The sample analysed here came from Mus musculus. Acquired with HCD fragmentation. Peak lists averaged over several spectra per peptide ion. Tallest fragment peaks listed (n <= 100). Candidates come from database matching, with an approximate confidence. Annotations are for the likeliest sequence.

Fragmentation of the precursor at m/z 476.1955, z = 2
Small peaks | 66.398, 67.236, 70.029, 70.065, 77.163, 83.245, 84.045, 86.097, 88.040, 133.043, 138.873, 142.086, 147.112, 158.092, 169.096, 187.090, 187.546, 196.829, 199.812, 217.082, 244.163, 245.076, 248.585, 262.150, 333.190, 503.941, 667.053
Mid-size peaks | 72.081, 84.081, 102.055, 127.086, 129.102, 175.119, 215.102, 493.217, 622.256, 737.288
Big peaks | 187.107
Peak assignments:
ion	m/z
imm(V)	72.081
imm(E-H2O)	84.045
a1	88.040
imm(E)	102.055
imm(C(cam))	133.043
y1-NH3	158.092
y1	175.119
a2	187.107
b2	215.102
internal-DE-CO	217.082
internal-DE	245.076
y2	262.150
y3	333.190
y4	493.217
y5	622.256
y6	737.288
Matches: {"DVDEC(+57.02)ASR": "99%"}
Calculated monoisotopic mass: 950.3764 Da | Explained intensity: 73% | Protein match: Latent-transforming growth factor beta-binding protein 2 (Ltbp2, O08999) | Location: 1042-1049 | Protein's organism: Mus musculus | Residues the ladder does not order: D1-V2